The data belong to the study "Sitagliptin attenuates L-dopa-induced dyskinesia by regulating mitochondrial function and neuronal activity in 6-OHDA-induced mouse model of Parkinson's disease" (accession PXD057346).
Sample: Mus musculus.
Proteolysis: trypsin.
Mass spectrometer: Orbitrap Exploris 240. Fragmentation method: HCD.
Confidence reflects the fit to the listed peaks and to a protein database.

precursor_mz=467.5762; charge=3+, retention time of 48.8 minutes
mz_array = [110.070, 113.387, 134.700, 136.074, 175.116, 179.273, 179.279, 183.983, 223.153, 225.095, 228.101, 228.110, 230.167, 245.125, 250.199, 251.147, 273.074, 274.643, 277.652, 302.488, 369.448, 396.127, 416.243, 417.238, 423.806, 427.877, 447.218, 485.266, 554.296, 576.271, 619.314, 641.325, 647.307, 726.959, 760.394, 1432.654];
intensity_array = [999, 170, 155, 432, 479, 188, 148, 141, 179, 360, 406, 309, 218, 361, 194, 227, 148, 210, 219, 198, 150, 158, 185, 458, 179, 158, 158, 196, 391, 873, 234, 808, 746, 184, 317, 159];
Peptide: [TMT6plex]-WC[Carbamidomethyl]ALSHLER, probability 99%
PTMs: a TMT 6/10/11-plex tag on the N-terminus and carbamidomethylation on C2; Elemental formula: C59[13C]4H98N17[15N]O16S; Theoretical neutral mass: 1399.7233 Da; Cleavages seen: 7 of 8; Stretches of unproven order: L7-E8
Interpreted peaks: 175.116 is y1; 417.238 is y3; 554.296 is y4; 277.652 is y4++; 641.325 is y5; 416.243 is b1; 576.271 is b2; 647.307 is b3; 760.394 is b4; 619.314 is a3; 223.153 is HL-CO internal; 225.095 is SH internal; 251.147 is HL internal; 110.070 is H immonium; 230.167 is cleaved tag